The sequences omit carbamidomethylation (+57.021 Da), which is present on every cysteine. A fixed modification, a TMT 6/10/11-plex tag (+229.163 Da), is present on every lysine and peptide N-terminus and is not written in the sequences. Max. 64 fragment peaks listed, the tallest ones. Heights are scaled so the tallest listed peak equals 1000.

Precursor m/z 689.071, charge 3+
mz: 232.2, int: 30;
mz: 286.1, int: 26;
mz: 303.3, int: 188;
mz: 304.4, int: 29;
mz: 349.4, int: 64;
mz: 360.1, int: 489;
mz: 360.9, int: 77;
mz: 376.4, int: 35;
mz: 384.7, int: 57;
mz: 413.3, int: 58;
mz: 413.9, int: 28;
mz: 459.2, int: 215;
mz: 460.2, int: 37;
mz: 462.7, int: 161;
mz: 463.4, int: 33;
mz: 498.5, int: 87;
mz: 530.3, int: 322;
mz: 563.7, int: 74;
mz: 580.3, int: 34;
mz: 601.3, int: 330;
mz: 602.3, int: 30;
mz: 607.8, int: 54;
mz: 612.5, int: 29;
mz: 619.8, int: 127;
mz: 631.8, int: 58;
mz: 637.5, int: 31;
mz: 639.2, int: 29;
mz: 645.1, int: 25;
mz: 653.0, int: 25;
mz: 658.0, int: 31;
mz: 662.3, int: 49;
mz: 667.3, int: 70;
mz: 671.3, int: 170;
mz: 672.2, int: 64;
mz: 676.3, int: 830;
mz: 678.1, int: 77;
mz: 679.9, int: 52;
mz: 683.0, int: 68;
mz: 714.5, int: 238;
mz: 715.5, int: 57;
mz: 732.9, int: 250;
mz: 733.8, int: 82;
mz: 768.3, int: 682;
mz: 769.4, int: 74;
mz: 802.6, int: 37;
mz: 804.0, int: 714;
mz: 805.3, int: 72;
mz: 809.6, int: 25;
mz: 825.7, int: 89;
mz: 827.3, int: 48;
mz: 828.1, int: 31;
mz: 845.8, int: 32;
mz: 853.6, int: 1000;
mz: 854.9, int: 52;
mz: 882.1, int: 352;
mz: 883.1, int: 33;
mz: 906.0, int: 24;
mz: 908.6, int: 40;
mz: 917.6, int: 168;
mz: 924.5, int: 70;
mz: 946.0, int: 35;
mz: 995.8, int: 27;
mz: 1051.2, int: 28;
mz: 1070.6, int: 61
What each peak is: y2 (232.2); y3 (303.3); y4 (360.1); y5 (459.2); y6 (530.3); y7 (601.3); y8 (714.5); y11 (1070.6); b7 (825.7); b8 (924.5); b8++ (462.7); b9 (995.8); b9++ (498.5); b11++ (619.8); b12++ (676.3); b13++ (732.9); b15++ (804.0); b16++ (853.6); b17++ (882.1); b18++ (917.6); b19++ (946.0); b6 or b14++ (768.3); y5 isotope (460.2); y7 isotope (602.3); y8 isotope (715.5)
Call: GLPTVAGVADQILAAVGAGR
Estimated confidence: 0.99
PTMs: only the fixed ones
Formula: C88[13C]4H158N25[15N]O27
Bonds covered: 12 of 19
Source protein: Hydroxylamine reductase (PAPYR_324, A0ABQ8UZS3)
Observed mass: 2064.191 Da
Order taken from the database: G1-G7, D10-Q11

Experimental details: The sample was prepared from Paratrimastix pyriformis. The study maps the subcellular proteome of the free-living anaerobic flagellate Paratrimastix pyriformis, which has reduced mitochondria, using LOPIT. Differential centrifugation fractions were TMT-labelled, pooled into one multiplex and split into high-pH reversed-phase fractions, to assign proteins to organelles including those of one-carbon folate metabolism. Sample details: material: cells; tmt channels: differential centrifugation subcellular fractions (LOPIT). The protein sample was treated with trypsin for digestion. Peptides were fragmented with CID and the spectra were recorded on Orbitrap Fusion. The fragment scans are low resolution (about ±0.5 m/z).